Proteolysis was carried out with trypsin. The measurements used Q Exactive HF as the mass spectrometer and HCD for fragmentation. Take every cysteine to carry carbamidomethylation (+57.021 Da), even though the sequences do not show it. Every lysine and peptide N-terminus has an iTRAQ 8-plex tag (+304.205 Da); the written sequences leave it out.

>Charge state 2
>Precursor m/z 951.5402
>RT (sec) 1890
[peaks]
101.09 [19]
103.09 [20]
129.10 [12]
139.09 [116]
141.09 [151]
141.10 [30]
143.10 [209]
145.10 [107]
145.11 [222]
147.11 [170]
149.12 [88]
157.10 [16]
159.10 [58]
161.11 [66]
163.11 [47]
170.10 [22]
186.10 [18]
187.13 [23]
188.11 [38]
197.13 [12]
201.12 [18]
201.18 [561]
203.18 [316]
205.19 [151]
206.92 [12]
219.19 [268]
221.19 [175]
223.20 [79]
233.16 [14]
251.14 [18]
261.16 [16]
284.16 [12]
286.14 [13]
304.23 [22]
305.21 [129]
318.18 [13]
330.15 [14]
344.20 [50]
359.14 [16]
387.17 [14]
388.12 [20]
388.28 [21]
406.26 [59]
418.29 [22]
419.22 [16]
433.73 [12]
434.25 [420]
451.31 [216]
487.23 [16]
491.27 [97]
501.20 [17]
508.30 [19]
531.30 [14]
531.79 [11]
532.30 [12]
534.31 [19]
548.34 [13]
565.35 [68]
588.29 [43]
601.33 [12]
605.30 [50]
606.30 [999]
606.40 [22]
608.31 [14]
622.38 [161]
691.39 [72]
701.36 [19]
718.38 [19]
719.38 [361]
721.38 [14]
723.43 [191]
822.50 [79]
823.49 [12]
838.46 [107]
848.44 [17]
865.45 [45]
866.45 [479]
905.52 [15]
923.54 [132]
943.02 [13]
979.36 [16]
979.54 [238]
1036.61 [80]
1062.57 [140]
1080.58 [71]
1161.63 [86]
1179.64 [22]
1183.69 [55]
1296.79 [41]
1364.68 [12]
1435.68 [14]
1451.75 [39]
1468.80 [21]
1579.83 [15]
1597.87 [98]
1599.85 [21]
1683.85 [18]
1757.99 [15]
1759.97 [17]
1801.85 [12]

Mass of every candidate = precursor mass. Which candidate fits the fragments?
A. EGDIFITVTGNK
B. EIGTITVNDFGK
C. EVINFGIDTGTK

A
Matched b and y ion counts: 19 for A, 4 for B and 4 for C.

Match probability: 99%
Fragment annotation: int TV 201.12, int IF-CO 233.16, int IF 261.16, int GDI 286.14, intact tag 305.21, a1 406.26, b1 434.25, y1 451.31, b2 491.27, y2-NH3 548.34, y2 565.35, b3-H2O 588.29, b3 606.30, y3 622.38, a4 691.39, b4-H2O 701.36, b4 719.38, y4 723.43, y5 822.50, a5 838.46, b5-H2O 848.44, b5 866.45, y6-H2O 905.52, y6 923.54, p-NH3++ 943.02, b6 979.54, y7 1036.61, b7-H2O 1062.57, b7 1080.58, b8-H2O 1161.63, b8 1179.64, y8 1183.69, y9 1296.79, b11 1451.75, y11 1468.80